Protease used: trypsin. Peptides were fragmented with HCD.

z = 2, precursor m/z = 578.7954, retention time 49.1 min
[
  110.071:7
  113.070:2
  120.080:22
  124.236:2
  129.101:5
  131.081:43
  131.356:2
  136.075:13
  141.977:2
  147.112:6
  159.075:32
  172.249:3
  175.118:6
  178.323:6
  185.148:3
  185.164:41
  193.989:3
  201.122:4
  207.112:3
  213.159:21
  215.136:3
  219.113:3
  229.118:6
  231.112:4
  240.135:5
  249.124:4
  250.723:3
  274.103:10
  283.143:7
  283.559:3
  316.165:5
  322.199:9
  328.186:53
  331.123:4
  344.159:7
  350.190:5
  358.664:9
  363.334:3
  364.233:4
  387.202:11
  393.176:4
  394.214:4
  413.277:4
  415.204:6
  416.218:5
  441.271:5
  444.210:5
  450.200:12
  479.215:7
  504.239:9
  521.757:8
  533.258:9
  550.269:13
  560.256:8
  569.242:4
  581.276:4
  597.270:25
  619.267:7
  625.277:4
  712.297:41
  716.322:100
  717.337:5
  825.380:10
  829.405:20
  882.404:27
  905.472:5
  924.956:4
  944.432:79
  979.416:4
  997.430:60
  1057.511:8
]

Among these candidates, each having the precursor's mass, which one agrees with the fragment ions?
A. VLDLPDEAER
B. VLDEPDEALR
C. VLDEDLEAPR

Choice A (VLDLPDEAER). b and y ion matches: 12 for A, 7 for B and 7 for C.

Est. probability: 99%
Labelled peaks: {"175.12": "y1", "185.16": "a2", "201.12": "int LD-CO", "213.16": "b2", "229.12": "int LD", "328.19": "b3", "358.66": "y6++", "413.28": "a4", "415.20": "y7++", "441.27": "b4", "504.24": "y4", "619.27": "y5", "716.32": "y6", "829.41": "y7", "944.43": "y8", "1057.51": "y9"}